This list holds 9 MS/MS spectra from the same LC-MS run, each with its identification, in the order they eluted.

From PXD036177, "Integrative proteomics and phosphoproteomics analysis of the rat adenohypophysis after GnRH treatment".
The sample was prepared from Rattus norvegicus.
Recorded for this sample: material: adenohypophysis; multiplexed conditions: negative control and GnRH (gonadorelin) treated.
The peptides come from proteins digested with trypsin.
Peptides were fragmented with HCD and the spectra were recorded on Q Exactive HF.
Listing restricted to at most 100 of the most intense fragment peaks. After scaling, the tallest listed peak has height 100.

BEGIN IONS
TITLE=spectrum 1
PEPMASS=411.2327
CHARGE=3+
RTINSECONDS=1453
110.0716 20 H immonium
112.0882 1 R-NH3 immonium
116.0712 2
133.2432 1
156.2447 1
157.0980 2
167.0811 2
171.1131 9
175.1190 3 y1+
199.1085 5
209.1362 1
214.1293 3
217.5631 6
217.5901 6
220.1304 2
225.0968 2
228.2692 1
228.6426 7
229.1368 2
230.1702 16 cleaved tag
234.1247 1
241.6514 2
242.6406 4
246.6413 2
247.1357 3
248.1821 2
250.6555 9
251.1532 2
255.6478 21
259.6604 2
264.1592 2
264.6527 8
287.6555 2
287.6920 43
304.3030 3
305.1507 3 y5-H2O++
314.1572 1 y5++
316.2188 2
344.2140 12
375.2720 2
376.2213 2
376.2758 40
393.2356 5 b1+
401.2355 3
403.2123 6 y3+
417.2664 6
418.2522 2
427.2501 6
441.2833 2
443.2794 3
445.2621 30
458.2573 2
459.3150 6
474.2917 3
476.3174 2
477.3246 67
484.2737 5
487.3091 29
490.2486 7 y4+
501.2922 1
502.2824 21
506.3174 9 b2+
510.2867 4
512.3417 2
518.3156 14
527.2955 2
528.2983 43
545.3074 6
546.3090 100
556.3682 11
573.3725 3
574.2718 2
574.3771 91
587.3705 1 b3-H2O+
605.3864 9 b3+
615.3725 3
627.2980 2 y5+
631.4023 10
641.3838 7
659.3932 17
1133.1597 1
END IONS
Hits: {"[TMT6plex]-YLVHSPMR": 0.90}
Modified residues: a TMT 6/10/11-plex tag on the N-terminus | Chemical formula: C53[13C]4H91N14[15N]O13S | Stretches of unproven order: P6-M7

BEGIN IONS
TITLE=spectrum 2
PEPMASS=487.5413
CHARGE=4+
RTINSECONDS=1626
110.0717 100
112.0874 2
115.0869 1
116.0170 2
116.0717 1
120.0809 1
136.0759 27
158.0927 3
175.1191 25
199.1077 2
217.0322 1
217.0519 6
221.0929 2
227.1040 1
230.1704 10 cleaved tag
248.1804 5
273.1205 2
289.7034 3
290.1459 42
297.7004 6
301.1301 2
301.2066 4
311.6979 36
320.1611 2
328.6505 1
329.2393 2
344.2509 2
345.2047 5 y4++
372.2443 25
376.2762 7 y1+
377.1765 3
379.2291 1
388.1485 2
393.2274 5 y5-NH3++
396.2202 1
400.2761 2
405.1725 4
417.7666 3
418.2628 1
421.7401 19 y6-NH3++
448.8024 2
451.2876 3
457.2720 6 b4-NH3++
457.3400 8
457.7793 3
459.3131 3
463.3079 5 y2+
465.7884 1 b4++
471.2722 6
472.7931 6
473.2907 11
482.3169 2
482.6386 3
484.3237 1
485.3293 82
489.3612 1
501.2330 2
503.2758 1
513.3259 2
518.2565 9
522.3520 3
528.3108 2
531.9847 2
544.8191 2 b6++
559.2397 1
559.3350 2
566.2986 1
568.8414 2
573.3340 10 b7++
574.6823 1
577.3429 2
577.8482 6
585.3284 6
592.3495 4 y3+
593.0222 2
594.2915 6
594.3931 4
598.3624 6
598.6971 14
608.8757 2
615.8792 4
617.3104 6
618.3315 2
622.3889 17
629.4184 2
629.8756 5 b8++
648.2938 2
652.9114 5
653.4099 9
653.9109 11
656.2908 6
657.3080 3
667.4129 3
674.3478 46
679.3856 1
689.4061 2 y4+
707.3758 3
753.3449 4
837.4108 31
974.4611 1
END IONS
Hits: {"[TMT6plex]-DK[TMT6plex]VETGGLPESK[TMT6plex]": 0.90}
Modified residues: a TMT 6/10/11-plex tag on the N-terminus, a TMT 6/10/11-plex tag on K2 and a TMT 6/10/11-plex tag on K12 | Chemical formula: C77[13C]12H150N17[15N]3O27 | Stretches of unproven order: D1-E4, T5-G6
Likely interfering peptide: [TMT6plex]-AAIHYGVIDDR/3 at m/z 486.94, with y1+ 175.12, y2+ 290.15, b2+ 372.24, y3+ 405.17, b3+ 485.33, y4+ 518.26, b4+ 622.39, y6+ 674.35, y7+ 837.41

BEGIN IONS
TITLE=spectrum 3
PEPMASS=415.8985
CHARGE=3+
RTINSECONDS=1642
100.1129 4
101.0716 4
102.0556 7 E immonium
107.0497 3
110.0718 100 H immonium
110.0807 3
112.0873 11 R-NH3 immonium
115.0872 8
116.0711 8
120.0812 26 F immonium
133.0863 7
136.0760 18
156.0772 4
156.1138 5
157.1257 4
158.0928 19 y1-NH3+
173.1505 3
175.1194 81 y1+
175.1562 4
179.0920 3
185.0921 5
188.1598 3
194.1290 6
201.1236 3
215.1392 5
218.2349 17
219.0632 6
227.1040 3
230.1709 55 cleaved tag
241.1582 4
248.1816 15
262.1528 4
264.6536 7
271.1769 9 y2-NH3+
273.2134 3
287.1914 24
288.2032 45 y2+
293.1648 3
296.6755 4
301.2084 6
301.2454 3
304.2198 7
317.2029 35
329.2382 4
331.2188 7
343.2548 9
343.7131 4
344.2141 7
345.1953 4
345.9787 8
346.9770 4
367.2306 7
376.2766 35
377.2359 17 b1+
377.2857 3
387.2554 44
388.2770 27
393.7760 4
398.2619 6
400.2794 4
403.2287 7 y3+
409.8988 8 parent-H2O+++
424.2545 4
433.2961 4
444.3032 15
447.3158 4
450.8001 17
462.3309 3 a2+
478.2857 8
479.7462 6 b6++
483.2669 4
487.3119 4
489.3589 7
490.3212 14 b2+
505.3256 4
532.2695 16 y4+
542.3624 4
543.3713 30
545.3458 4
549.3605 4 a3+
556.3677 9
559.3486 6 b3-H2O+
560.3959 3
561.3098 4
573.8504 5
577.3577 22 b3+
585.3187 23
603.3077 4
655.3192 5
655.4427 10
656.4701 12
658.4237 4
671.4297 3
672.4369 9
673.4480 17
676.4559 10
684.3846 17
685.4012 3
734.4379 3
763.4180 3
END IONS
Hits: {"[TMT6plex]-FLSHEDLR": 0.99}
Modified residues: a TMT 6/10/11-plex tag on the N-terminus | Chemical formula: C53[13C]4H89N14[15N]O16 | Stretches of unproven order: none

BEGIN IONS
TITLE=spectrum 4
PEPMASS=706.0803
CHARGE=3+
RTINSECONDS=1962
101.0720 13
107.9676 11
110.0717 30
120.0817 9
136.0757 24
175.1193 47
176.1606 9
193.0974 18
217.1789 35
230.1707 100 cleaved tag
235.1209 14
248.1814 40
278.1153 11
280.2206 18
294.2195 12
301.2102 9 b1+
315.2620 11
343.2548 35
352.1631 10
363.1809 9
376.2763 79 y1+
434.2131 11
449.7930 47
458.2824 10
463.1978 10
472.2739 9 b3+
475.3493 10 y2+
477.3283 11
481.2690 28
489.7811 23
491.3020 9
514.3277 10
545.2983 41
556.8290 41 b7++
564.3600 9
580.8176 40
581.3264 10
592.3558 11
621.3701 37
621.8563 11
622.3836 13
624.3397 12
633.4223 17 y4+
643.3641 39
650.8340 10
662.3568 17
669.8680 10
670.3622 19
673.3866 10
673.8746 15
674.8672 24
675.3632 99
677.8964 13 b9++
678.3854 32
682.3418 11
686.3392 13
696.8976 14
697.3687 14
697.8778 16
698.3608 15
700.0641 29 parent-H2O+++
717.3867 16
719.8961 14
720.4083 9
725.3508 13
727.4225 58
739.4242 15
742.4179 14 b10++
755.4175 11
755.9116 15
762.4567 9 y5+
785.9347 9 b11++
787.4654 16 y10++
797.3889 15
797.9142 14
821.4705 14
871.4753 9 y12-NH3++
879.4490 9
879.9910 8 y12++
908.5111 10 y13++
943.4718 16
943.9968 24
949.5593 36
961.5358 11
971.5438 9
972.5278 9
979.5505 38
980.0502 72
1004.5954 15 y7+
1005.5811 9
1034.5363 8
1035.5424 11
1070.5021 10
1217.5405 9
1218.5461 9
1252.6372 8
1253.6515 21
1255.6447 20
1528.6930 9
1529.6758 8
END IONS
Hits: {"[TMT6plex]-AGNAPK[TMT6plex]DEIESAVK[TMT6plex]": 0.90}
Modified residues: a TMT 6/10/11-plex tag on the N-terminus, a TMT 6/10/11-plex tag on K6 and a TMT 6/10/11-plex tag on K14 | Chemical formula: C84[13C]12H161N20[15N]3O29 | Stretches of unproven order: P5-D7, E8-I9

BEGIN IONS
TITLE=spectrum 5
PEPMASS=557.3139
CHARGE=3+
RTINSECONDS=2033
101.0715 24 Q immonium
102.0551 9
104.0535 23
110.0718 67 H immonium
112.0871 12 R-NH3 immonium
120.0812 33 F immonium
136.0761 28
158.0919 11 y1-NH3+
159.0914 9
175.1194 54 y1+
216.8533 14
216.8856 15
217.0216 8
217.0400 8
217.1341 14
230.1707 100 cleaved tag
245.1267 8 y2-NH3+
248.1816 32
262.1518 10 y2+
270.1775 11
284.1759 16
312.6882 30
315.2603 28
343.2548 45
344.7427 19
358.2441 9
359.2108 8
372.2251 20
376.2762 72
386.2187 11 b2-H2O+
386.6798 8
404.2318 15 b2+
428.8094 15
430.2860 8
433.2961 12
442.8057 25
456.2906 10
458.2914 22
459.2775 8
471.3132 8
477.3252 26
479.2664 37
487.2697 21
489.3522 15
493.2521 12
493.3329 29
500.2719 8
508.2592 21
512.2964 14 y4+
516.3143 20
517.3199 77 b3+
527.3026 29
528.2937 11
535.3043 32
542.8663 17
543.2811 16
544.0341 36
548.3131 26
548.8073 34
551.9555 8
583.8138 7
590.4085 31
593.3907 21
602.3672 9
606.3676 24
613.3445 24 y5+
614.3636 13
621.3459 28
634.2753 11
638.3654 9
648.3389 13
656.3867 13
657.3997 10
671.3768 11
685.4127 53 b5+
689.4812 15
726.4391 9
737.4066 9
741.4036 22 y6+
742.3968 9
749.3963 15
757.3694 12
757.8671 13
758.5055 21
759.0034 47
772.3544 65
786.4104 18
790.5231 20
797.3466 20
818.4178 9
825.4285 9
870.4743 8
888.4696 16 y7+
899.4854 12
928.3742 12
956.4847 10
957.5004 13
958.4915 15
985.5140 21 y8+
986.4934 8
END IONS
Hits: {"[TMT6plex]-SSLPAPFQTHISR": 0.99}
Modified residues: a TMT 6/10/11-plex tag on the N-terminus | Chemical formula: C72[13C]4H121N20[15N]O21 | Stretches of unproven order: S1-S2, P4-A5, H10-I11

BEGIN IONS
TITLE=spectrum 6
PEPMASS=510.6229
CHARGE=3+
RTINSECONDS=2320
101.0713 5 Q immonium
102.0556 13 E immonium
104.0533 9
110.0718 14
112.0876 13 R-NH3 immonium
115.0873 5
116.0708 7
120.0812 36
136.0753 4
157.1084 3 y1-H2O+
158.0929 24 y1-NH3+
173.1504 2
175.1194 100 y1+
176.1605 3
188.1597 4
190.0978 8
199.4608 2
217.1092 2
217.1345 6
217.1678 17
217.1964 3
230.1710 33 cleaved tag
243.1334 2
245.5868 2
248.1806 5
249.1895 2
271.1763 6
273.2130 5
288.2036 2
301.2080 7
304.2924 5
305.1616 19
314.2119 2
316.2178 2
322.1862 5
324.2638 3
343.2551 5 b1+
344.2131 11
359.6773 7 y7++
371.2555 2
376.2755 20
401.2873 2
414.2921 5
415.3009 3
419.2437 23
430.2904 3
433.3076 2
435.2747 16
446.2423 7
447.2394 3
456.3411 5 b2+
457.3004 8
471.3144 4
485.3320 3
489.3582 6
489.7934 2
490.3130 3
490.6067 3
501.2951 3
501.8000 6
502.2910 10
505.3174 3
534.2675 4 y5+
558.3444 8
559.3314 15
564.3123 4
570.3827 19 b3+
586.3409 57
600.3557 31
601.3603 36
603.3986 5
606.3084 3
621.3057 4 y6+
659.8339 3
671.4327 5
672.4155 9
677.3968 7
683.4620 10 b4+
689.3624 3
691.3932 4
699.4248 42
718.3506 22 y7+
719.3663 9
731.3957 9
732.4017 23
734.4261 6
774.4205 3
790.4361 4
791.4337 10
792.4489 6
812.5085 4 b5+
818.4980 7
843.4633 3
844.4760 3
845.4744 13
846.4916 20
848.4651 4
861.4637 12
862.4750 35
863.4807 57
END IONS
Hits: {"[TMT6plex]-LLNLEPSGSQSR": 0.98}
Modified residues: a TMT 6/10/11-plex tag on the N-terminus | Chemical formula: C62[13C]4H113N18[15N]O22 | Stretches of unproven order: G8-S11
Likely interfering peptide: [TMT6plex]-AIADMLR/2 at m/z 509.80, with y2+ 288.20, b2+ 414.29, y3+ 419.24, b3+ 485.33, b4+ 600.36, b5+ 731.40

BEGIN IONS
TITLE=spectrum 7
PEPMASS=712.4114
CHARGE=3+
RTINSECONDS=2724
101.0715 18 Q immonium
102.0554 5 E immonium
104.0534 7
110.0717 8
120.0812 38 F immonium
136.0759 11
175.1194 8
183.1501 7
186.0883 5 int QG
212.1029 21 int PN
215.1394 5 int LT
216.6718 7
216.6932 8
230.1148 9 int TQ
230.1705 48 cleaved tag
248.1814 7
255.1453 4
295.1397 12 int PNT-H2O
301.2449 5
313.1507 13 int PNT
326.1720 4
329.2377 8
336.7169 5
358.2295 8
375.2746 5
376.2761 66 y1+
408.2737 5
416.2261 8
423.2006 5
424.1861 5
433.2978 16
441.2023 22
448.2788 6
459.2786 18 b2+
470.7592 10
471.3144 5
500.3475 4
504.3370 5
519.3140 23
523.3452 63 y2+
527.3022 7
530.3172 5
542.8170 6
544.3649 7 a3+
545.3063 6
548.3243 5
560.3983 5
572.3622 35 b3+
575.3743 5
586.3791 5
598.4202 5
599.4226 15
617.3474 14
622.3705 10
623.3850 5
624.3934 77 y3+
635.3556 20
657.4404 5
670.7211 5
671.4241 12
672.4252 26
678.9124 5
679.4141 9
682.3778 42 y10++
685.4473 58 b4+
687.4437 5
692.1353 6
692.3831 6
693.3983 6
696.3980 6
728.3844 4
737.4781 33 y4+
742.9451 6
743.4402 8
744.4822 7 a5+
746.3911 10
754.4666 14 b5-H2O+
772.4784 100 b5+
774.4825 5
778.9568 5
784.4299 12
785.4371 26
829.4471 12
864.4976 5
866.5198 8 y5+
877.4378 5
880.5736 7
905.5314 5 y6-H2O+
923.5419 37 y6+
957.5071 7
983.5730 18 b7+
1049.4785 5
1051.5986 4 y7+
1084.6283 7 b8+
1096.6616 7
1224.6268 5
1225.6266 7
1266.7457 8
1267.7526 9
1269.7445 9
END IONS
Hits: {"[TMT6plex]-TQILSPNTQGELTFK[TMT6plex]": 0.99}
Modified residues: a TMT 6/10/11-plex tag on the N-terminus and a TMT 6/10/11-plex tag on K15 | Chemical formula: C90[13C]8H161N21[15N]2O29 | Stretches of unproven order: T1-Q2, P6-N7

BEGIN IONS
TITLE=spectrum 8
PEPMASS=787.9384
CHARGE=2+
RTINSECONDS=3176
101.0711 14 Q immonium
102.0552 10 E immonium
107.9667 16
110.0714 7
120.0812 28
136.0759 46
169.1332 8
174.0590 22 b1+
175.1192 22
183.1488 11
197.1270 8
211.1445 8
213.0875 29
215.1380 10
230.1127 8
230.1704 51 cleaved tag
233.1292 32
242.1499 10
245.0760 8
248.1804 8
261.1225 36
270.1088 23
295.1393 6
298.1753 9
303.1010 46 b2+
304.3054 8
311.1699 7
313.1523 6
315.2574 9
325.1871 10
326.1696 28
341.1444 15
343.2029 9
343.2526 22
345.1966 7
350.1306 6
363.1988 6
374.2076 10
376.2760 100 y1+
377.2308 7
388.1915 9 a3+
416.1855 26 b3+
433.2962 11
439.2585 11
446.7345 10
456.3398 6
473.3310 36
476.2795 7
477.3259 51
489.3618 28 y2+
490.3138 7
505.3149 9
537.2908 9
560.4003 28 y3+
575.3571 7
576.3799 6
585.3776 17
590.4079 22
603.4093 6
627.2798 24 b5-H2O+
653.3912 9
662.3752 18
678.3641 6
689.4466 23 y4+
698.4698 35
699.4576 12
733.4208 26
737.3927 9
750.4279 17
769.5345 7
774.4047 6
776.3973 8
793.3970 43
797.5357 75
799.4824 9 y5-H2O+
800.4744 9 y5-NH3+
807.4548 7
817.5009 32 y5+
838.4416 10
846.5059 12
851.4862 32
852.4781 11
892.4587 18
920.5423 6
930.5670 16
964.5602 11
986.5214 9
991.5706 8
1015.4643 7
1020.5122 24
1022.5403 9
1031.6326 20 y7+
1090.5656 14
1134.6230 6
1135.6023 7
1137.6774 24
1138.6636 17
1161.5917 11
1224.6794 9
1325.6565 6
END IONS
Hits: {"[Acetyl]-MELQTLQEALK[TMT6plex]": 0.99}
Modified residues: acetylation on the N-terminus and a TMT 6/10/11-plex tag on K11 | Chemical formula: C66[13C]4H120N15[15N]O22S | Stretches of unproven order: T5-L6
Likely interfering peptide: [TMT6plex]-IIELVPDGAPYITC[Carbamidomethyl]ITK[TMT6plex]/3 at m/z 787.79, with b2+ 456.34, y2+ 477.33, y3+ 590.41, b4+ 698.47, b5+ 797.54, y5+ 851.49, b9+ 1137.68

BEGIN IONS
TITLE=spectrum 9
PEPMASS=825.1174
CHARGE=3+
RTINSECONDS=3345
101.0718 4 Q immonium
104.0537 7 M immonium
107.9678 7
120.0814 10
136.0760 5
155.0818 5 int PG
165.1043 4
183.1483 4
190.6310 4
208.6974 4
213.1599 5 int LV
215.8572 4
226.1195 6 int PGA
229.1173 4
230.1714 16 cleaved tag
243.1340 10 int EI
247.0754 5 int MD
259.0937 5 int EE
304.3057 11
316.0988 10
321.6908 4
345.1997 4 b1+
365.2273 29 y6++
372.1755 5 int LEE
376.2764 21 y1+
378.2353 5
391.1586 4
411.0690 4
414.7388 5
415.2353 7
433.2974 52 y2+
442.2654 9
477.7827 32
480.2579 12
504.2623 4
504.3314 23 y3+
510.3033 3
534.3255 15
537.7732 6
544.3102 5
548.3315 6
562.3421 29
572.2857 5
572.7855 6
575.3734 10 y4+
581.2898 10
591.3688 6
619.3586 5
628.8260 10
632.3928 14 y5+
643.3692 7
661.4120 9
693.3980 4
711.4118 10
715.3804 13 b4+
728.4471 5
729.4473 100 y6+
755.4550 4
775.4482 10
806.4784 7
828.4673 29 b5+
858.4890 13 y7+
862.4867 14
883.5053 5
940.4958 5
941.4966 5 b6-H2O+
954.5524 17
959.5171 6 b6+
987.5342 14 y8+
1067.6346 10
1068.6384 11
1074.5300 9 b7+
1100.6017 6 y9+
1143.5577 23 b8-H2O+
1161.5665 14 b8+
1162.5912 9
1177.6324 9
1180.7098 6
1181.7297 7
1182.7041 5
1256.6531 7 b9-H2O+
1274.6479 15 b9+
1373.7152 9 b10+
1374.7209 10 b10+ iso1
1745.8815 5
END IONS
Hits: {"[TMT6plex]-DLQEIMDSLVLEEPGAAGK[TMT6plex]": 0.99}
Modified residues: a TMT 6/10/11-plex tag on the N-terminus and a TMT 6/10/11-plex tag on K19 | Chemical formula: C102[13C]8H183N23[15N]2O36S | Stretches of unproven order: L2-E4
Likely interfering peptide: [TMT6plex]-LQNGLQALLISDLSNVEGK[TMT6plex]/3 at m/z 824.15, with y3+ 562.34, y4+ 661.41, y5+ 775.45, y6+ 862.49, b7+ 954.55, b8+ 1067.63, y9+ 1177.63